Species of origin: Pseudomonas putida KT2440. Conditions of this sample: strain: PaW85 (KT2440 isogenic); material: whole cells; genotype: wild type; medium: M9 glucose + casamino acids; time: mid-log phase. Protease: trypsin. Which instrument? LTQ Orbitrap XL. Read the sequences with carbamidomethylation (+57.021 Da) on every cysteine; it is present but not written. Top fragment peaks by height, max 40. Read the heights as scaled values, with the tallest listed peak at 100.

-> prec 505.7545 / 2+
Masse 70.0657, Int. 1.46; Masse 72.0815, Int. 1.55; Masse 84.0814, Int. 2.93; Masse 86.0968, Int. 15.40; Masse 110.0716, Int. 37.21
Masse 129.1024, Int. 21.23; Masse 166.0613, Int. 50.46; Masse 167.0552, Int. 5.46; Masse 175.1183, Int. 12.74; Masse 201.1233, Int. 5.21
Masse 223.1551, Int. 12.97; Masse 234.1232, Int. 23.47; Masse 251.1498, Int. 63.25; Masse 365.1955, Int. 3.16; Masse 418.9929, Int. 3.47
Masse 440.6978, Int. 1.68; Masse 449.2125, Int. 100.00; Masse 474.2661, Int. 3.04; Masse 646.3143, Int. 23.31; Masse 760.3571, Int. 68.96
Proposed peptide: IHNGDEAVR - high
Modifications: none; Formula: C41H67N15O15; Monoisotopic mass: 1009.4941 Da; Mass error: +0.3 ppm; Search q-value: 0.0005; Observed mass: 1009.494 Da
Fragment matches: y1 (175.1183), y4 (474.2661), y6 (646.3143), y7 (760.3571), y8^2 (449.2125), b2 (251.1498), b3 (365.1955), y8-NH3^2 (440.6978), a2 (223.1551), imm. V (72.0815), imm. L/I (86.0968), imm. H (110.0716)